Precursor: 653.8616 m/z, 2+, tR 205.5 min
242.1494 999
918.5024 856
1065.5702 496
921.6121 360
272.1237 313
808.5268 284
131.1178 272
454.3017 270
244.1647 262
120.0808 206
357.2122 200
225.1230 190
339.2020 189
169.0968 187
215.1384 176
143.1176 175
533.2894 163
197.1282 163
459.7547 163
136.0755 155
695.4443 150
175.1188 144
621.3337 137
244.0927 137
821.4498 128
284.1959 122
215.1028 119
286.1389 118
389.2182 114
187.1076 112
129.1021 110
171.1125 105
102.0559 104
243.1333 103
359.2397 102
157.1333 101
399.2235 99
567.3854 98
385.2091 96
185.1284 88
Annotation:
120.0808: imm. F
157.1333: int AI-CO
175.1188: y1
185.1284: int AI
225.1230: b2-NH3
242.1494: b2
359.2397: y3
389.2182: b3
459.7547: y8^2
533.2894: y9^2
621.3337: y5
821.4498: y7
918.5024: y8
1065.5702: y9
Best match: LQFPTVFDAIR
Confidence: 99%
Modified residues: none
Elemental formula: C62H95N15O16
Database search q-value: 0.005
Measured neutral mass: 1305.709 Da
Cleavage: one end was not made by the enzyme
Residues whose order the peaks leave open: L1-Q2, T5-V6, F7-D8, A9-I10

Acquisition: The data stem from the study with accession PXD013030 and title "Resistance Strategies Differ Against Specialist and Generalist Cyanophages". Proteins were cut into peptides with trypsin. Peptides were fragmented with HCD and the spectra were recorded on Q Exactive.